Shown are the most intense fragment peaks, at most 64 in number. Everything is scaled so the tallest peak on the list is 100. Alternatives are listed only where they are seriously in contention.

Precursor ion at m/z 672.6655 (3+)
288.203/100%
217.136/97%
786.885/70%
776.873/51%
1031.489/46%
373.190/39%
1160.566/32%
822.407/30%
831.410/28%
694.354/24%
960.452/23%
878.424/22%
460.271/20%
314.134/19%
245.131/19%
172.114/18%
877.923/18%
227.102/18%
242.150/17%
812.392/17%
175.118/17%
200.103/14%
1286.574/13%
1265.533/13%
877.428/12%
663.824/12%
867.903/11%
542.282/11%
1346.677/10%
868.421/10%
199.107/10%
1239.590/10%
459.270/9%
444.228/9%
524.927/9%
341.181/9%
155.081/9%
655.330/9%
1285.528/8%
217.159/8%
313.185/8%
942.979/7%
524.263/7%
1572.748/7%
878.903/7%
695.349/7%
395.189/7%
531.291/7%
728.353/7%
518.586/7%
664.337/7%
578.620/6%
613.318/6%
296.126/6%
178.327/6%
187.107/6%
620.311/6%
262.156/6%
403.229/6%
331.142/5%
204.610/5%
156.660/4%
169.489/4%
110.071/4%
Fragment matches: no ion series assigned
Assignment: unidentified
Precursor neutral mass: 2014.975 Da

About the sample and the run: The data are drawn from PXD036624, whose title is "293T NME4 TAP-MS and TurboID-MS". The analysed material came from Homo sapiens. Experimental condition: strain: HEK293T; material: cells; treatment: bait: NME4. The digest was prepared with trypsin. Fragmentation was carried out by HCD, with Q Exactive HF as the instrument.